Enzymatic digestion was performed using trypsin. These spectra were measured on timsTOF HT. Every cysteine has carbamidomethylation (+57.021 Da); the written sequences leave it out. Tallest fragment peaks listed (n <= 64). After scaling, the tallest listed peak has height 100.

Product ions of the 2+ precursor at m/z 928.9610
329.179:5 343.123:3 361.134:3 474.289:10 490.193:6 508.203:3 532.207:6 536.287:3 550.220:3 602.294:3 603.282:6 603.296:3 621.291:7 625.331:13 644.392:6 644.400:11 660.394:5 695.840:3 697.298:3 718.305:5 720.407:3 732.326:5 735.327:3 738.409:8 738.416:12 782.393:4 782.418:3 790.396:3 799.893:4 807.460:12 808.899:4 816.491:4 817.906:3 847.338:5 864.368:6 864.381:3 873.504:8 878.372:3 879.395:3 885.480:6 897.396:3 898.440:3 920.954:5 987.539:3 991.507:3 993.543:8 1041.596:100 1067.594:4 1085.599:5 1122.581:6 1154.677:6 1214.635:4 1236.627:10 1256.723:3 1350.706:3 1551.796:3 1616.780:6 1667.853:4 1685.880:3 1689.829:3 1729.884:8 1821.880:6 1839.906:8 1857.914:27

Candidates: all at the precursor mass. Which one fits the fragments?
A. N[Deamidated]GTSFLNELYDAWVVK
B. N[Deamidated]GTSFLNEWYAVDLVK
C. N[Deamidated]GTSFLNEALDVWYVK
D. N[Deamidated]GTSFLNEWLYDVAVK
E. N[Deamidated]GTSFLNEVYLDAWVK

Answer: B
b and y ions matched in the spectrum: 8 for A, 11 for B, 8 for C, 9 for D and 8 for E.

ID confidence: strong
Peak labels: 343.123 -> b4-H2O | 361.134 -> b4 | 474.289 -> y4 | 490.193 -> b5-H2O | 508.203 -> b5 | 603.282 -> b6-H2O | 621.291 -> b6 | 644.400 -> y6 | 718.305 -> b7-NH3 | 735.327 -> b7 | 807.460 -> y7 | 847.338 -> b8-NH3 | 864.368 -> b8 | 993.543 -> y8 | 1122.581 -> y9 | 1236.627 -> y10 | 1667.853 -> y14-NH3